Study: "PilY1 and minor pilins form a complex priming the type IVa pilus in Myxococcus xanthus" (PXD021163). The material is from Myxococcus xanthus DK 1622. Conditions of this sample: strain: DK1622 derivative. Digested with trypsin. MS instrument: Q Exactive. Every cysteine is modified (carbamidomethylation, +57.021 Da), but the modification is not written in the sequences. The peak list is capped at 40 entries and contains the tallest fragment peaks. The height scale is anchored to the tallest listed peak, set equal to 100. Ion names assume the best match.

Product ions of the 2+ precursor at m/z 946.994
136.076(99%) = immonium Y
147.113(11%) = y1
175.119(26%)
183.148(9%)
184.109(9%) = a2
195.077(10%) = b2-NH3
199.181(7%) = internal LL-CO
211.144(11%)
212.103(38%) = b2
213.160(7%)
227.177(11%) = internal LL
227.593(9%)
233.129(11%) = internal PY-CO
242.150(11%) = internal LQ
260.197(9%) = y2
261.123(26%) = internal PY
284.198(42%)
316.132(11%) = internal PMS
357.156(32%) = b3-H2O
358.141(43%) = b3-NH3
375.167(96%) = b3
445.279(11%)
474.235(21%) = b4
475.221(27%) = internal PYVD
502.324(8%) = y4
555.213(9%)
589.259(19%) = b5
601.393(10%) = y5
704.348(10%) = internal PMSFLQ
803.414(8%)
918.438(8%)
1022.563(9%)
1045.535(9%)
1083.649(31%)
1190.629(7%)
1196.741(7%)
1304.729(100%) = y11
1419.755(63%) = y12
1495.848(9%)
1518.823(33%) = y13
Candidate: NPYVDPMSFLQVELLK
How sure: high
Close rivals: none found
Calculated monoisotopic mass: 1891.9754 Da
Matched intensity: 77%
Bond coverage: 8 of 15
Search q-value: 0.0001
Protein match: Phosphoenolpyruvate carboxylase (ppc, Q1D3N4)
Observed mass: 1891.973 Da
Order not fixed by the main ion series: N1-P2, P6-Q11, E13-L14
Probably mixed in: IGLIGGGQIGGNLALLAVQK (2+), giving 284.198 b3, 445.279 y4, 1083.649 y11, 1196.741 y12